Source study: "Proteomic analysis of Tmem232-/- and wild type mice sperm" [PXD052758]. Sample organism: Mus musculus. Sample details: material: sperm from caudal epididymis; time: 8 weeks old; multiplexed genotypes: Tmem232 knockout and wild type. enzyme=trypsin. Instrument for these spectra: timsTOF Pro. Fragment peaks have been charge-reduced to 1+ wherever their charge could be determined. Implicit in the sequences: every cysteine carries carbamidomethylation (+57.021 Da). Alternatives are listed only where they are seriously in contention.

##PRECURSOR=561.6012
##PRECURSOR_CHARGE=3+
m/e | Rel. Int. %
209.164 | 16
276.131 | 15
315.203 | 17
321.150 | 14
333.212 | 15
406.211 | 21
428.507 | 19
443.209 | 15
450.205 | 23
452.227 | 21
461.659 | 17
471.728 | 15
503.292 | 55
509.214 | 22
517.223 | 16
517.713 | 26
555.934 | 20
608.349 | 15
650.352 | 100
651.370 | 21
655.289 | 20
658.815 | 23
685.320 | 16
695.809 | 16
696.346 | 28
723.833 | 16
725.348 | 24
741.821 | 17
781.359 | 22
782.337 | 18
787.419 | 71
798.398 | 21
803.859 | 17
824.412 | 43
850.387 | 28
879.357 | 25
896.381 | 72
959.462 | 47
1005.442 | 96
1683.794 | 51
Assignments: 503.292 -> y(4), 650.352 -> y(5) +F, 787.419 -> y(6) +H, 959.462 -> y(8) +GN[Deamidated], 781.359 -> b(6), 896.381 -> b(7) +N[Deamidated], 517.223 -> b(8)^2 +H, 443.209 -> y(7)-17^2, 471.728 -> y(8)-17^2, 879.357 -> b(7)-17, 695.809 -> b(11)-17^2, 555.934 -> prec-17^3, 276.131 -> FQ internal
Sequence: RYEFQGN[Deamidated]HFQVTR
Probability correct: 0.90
Modified residues: deamidation on N7 | Matched intensity: 43% | Backbone bonds with an ion: 5 of 12 | Neutral mass: 1681.782 Da | Residues the ladder does not order: R1-Q5, Q10-R13